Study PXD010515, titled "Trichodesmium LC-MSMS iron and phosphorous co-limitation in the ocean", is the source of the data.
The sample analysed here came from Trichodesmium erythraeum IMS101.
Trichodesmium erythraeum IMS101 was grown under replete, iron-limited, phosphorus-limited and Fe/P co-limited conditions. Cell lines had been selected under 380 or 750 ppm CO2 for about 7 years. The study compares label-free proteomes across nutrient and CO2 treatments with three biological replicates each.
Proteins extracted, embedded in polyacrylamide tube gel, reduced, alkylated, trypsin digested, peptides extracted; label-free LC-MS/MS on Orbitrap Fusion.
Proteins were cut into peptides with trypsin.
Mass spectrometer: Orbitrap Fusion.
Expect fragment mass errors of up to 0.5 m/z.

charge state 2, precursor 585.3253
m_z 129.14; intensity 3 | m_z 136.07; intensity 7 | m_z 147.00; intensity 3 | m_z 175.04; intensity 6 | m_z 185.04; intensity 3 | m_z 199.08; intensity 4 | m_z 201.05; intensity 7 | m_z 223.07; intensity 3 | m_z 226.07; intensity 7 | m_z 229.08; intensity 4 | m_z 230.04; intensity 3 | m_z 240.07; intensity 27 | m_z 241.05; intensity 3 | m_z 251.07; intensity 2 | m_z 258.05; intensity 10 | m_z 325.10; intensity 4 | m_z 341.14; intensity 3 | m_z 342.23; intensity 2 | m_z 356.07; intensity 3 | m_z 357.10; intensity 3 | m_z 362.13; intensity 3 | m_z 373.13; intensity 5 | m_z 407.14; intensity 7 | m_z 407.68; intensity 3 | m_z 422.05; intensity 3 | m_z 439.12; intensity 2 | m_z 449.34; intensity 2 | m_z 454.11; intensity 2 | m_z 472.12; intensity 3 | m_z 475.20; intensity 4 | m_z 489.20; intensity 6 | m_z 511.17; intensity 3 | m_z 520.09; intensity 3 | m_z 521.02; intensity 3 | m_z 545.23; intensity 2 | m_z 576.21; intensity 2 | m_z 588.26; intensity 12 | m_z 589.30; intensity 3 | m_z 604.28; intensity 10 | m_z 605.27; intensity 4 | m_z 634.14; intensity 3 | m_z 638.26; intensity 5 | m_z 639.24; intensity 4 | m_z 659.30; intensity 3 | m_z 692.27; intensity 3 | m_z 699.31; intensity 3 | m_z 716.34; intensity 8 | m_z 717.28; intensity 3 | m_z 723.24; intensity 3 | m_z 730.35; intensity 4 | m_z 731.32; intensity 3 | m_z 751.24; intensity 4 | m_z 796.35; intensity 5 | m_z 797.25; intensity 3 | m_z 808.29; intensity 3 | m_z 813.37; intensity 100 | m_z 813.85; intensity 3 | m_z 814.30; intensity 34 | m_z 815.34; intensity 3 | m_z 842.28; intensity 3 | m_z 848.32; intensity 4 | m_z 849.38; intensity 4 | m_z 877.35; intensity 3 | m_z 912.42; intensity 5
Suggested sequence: GSIVPQVWQR, 0.99
Precursor error: +0.6 ppm; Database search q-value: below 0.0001; Protein match: Bestrophin, RFP-TM, chloride channel (Tery_1301, Q116E5)
Identified fragments: 175.04 is y1, 240.07 is b3-18, 258.05 is b3, 357.10 is b4, 454.11 is b5, 472.12 is y3-17, 489.20 is y3, 588.26 is y4, 589.30 is y4+i, 699.31 is y5-17, 716.34 is y5, 717.28 is y5+i, 796.35 is y6-17, 797.25 is y6-17+i, 813.37 is y6, 912.42 is y7